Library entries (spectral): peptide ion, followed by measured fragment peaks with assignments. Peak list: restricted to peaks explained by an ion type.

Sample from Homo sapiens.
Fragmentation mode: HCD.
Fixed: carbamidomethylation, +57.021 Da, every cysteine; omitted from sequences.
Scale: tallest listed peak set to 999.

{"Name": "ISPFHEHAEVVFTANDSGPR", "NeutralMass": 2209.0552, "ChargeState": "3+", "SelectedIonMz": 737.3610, "MZ": [110.0717, 120.0811, 173.0921, 173.1287, 201.1237, 221.1285, 249.1234, 329.1935, 409.1938, 416.2258, 460.2256, 482.7278, 515.7407, 524.7468, 531.2528, 574.2807, 623.8151, 645.2961, 716.3329, 817.3812, 883.4186, 919.4429, 946.4407, 964.4495, 996.9715, 1005.4776, 1048.4893, 1063.5172, 1147.5546, 1162.5883, 1246.6240, 1291.6282], "height": [108, 281, 46, 285, 278, 64, 49, 46, 46, 305, 138, 50, 63, 587, 110, 592, 190, 328, 511, 731, 61, 70, 66, 999, 48, 239, 161, 309, 157, 98, 104, 56], "ann": ["immonium H", "immonium F", "int(TA)", "a2", "b2", "int(FT-28)", "int(FT)", "y3", "y8(2+)", "y4", "b8(2+)", "y9(2+)", "b9-18(2+)", "b9(2+)", "y5", "b10(2+)", "b11(2+)", "y6", "y7", "y8", "y16(2+)", "b8", "y9-18", "y9", "y18-17(2+)", "y18(2+)", "b9", "y10", "b10", "y11", "b11", "y12"]}
P(correct): 99%

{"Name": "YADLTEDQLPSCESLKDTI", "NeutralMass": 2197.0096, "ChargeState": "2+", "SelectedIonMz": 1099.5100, "MZ": [201.1227, 207.1122, 235.1064, 350.1330, 357.1761, 373.1340, 435.2225, 458.2592, 463.2166, 476.2712, 546.2513, 561.1920, 564.2632, 589.3489, 674.2811, 675.2939, 676.3880, 805.4315, 808.3362, 917.3994, 918.3902, 936.3918, 965.4497, 1031.4603, 1049.4729, 1052.4857, 1131.5292, 1149.5402, 1244.6029, 1373.6561, 1390.6981, 1505.7164, 1634.7605, 1735.8136, 1736.8071], "height": [85, 113, 79, 437, 42, 31, 100, 40, 42, 204, 32, 32, 46, 80, 97, 92, 135, 36, 108, 169, 125, 100, 47, 97, 153, 93, 149, 999, 34, 48, 36, 108, 82, 38, 47], "ann": ["int(SL)", "a2", "b2", "b3", "int(DQL)", "int(EDQ)", "a4", "y4-18", "b4", "y4", "b5-18", "int(PSCES)", "b5", "y5", "int(PSCESL)", "b6-18", "y6", "y7", "b7", "b16-17(2+)", "b8-18", "b8", "y8", "b9-18", "b9", "y9", "y10-18", "y10", "y11-18", "y12-17", "y12", "y13", "y14", "y15", "y15 M+1"]}
P(correct): 99%